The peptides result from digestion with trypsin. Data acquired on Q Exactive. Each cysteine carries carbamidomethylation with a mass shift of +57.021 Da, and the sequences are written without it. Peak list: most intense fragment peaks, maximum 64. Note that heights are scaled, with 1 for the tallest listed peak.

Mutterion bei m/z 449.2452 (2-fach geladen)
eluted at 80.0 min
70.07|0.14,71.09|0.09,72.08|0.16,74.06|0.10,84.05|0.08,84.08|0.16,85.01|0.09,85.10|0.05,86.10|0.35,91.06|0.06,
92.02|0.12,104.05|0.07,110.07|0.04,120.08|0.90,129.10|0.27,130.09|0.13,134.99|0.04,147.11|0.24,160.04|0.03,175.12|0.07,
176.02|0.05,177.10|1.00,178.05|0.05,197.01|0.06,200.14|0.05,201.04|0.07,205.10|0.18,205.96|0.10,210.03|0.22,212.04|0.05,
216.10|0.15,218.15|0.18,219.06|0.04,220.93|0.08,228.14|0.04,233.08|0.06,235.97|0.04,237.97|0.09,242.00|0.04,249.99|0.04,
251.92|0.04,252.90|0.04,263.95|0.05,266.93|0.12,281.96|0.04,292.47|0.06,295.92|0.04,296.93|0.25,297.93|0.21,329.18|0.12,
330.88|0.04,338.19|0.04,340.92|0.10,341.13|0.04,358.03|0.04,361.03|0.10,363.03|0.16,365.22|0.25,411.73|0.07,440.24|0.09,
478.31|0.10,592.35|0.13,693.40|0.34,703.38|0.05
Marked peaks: y1 +K (147.11) | y2 +A (218.15) | y3 +F (365.22) | y4 +I (478.31) | y5 +N (592.35) | y6 +T (693.40) | b2 +GF (205.10) | y1-H2O (129.10) | y1-NH3 (130.09) | y2-H2O (200.14) | y7-H2O++ (411.73) | a2 (177.10) | p-H2O++ (440.24) | internal TN (216.10) | internal NI (228.14) | internal TNI (329.18) | T immonium (74.06) | K-NH3 immonium (84.08) | L/I immonium (86.10) | F immonium (120.08)
Top hit: GFTNIFAK - 0.99
Elemental formula: C43H64N10O11 | Theoretical neutral mass: 896.4756 Da | Mass error: +0.3 ppm | Cleavages seen: 6 of 7 | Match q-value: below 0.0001 | Measured neutral mass: 896.476 Da